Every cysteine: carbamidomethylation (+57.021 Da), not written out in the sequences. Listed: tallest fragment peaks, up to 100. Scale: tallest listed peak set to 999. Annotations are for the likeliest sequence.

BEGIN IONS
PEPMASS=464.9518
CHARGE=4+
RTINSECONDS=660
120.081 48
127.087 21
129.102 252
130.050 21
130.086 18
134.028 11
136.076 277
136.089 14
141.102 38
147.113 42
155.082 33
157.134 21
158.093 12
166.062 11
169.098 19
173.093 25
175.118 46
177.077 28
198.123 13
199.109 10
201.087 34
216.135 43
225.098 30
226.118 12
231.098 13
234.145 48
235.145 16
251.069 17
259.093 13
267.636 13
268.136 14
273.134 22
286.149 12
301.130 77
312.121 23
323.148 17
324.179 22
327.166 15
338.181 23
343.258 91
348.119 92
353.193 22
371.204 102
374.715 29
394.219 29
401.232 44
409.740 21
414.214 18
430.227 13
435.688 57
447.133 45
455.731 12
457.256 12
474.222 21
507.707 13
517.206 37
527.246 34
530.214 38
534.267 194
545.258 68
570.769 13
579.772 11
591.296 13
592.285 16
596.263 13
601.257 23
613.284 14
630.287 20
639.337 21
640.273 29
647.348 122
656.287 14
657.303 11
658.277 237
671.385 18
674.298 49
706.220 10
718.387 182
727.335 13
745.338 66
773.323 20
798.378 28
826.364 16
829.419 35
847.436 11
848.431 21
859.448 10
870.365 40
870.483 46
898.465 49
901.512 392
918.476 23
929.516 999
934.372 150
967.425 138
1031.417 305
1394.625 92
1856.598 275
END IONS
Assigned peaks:
ion	m/z
y1-NH3	158.093
y1	175.118
b2-H2O	268.136
b2	286.149
b5++	301.130
y8-NH3++	507.707
b4	530.214
b5	601.257
y5-CH4SO	613.284
b6-H2O	640.273
b6	658.277
b8	826.364
y7-CH4SO	870.365
y7	934.372
y8-CH4SO	967.425
y8	1031.417
Peptide: ERDEAGPAPPCMM[+15.9949]HSR, probability 50%; else ERDEAGPAPPCM[+15.9949]MHSR, probability 50%
Localization is not certain.
Protein: Tubulointerstitial nephritis antigen-like (TINAGL1, Q9GZM7); Position in protein: 299-314; Species: Homo sapiens; Observed mass: 1855.778 Da

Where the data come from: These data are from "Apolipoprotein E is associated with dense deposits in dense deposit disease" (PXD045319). The sample was obtained from Homo sapiens. The peptides come from proteins digested with trypsin.